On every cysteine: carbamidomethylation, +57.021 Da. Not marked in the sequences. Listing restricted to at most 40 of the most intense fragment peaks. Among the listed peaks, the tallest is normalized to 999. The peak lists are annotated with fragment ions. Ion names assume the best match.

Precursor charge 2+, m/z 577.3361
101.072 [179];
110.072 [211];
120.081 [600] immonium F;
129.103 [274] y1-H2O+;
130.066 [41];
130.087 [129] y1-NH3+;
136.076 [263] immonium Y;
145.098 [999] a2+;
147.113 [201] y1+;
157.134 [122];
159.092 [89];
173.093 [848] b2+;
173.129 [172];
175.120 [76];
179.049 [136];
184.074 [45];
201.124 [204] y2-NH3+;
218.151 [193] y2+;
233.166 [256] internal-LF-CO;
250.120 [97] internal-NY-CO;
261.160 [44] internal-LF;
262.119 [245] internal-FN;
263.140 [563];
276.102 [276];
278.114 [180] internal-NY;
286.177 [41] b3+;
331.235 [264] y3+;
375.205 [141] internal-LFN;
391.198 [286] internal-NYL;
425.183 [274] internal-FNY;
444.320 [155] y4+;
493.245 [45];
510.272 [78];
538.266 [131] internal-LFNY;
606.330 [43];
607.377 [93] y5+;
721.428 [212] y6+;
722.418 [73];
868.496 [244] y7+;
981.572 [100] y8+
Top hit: TALFNYLLAK (99%)
Modified residues: none
Molecular formula: C56H88N12O14
Precursor mass error: +2.9 ppm
Bond coverage: 8 of 9
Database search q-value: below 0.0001
Source protein: Glutamate--tRNA ligase, mitochondrial (NCU00466, Q7RXX9)
Position in protein: 91-100
Precursor neutral mass: 1152.658 Da
Order not shown by the fragments: T1-A2

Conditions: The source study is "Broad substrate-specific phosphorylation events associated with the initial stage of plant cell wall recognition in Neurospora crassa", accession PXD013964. Biological source: Neurospora crassa. Peptides were produced with trypsin as the protease. Which instrument? Q Exactive.